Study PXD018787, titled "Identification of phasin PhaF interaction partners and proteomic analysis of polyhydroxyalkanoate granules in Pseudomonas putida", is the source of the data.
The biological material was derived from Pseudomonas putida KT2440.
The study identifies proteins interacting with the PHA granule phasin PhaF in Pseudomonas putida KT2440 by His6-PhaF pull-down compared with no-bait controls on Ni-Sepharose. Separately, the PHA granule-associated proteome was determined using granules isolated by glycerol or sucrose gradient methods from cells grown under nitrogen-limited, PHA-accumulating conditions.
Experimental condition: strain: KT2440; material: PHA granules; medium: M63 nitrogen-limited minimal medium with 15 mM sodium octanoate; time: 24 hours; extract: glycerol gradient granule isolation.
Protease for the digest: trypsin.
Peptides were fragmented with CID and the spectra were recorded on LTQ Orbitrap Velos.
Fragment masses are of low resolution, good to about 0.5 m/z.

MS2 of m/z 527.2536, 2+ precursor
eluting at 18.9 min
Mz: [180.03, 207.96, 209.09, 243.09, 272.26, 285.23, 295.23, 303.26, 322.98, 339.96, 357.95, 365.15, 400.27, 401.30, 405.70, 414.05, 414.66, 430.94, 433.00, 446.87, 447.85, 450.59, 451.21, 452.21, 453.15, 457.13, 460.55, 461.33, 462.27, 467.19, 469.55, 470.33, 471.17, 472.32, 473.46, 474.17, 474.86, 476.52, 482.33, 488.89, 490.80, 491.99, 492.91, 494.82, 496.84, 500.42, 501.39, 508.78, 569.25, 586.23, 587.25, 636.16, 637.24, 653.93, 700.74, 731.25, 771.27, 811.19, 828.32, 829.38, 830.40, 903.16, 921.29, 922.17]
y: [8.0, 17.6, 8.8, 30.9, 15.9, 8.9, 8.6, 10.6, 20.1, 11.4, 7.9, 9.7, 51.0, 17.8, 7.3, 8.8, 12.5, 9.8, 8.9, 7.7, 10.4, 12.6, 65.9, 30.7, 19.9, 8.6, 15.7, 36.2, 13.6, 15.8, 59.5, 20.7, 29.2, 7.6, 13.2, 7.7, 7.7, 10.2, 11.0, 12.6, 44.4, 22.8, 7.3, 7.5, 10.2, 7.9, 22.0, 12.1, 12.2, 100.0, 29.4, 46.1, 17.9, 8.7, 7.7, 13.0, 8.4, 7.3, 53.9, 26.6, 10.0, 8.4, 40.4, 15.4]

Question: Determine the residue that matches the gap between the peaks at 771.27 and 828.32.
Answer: Gap of 57.05 observed, consistent with residue mass 57.02 for glycine (G).

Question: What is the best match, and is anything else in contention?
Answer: QPGGQGEQRP
Conf.: near certain
Not ruled out: none

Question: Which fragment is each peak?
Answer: {"y2": 272.26, "y3": 400.27, "y5": 586.23, "y6++": 357.95, "y7": 771.27, "y8": 828.32, "y8++": 414.66, "b4": 339.96, "y5-NH3": 569.25, "y8-H2O++": 405.70, "b2-H2O": 207.96, "b4-NH3": 322.98, "b5-NH3": 451.21, "y3 M+1": 401.30, "y5 M+1": 587.25, "y8 M+1": 829.38}

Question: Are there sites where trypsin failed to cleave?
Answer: No site was missed.

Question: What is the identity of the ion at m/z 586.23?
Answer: The ion observed at m/z 586.23 is y5. It represents the last 5 residues (GEQRP), charge 1+.

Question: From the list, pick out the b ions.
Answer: b4.

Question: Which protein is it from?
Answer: Formate dehydrogenase iron-sulfur subunit (fdoH, Q88QK1), residues 307 to 316.